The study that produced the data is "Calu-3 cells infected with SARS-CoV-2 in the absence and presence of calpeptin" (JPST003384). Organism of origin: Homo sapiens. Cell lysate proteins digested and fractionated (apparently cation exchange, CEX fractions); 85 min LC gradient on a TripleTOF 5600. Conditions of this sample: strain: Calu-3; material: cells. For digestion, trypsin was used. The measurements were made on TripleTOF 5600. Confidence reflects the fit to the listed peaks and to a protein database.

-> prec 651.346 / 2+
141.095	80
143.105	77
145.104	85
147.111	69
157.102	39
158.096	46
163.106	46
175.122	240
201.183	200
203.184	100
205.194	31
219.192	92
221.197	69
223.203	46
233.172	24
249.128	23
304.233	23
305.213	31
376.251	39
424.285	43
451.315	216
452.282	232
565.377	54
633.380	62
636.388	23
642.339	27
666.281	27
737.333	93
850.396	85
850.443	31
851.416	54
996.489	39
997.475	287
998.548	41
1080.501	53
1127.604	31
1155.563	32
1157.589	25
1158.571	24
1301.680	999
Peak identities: 175.12 (y1 +R), 666.28 (y6), 737.33 (y7 +A), 850.40 (y8 +I), 452.28 (b1 +[+304.2054]-F), 424.29 (a1), 642.34 (prec-H2O++), 1301.68 (prec), 305.21 (cleaved tag)
ID: [+304.2054]-FIASTGMDR, very strong
Theoretical neutral mass: 1300.6752 Da
Intensity explained: 46%
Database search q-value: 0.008
From protein: Pre-mRNA-processing factor 19 (PRPF19, Q9UMS4)
Position in protein: 489-497
Observed mass: 1300.677 Da
Order not fixed by the main ion series: S4-D8